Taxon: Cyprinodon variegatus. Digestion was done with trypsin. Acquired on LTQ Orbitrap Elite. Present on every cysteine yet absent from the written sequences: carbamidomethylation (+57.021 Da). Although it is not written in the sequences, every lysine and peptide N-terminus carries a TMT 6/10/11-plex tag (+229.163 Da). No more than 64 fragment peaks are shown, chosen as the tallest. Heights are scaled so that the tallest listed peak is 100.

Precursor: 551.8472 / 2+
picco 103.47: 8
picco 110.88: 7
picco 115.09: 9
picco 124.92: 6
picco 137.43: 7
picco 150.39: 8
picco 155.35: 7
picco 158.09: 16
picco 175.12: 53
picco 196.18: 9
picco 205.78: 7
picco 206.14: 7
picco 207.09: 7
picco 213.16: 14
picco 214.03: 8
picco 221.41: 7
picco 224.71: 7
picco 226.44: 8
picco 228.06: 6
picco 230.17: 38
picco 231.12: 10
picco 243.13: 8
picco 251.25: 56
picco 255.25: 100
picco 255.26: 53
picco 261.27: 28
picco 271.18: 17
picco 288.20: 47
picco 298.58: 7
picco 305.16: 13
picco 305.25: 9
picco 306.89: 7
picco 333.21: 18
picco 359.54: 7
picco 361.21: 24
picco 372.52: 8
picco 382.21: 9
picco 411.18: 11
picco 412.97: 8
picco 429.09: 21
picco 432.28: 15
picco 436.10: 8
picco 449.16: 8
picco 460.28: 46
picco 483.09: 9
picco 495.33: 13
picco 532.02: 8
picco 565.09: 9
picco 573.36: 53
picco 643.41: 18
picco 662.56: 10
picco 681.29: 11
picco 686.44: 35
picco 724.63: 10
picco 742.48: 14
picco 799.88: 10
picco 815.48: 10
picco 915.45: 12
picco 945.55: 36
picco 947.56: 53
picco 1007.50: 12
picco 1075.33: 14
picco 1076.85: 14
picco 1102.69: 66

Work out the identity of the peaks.
175.12,y1
288.20,y2
643.41,y5
742.48,y6
361.21,b1
460.28,b2
573.36,b3
686.44,b4
815.48,b5
158.09,y1-NH3
271.18,y2-NH3
333.21,a1
432.28,a2
1102.69,prec
230.17,cleaved tag

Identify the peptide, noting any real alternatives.
MVLLELR
ID confidence: secure

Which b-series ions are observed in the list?
b1, b2, b3, b4 and b5.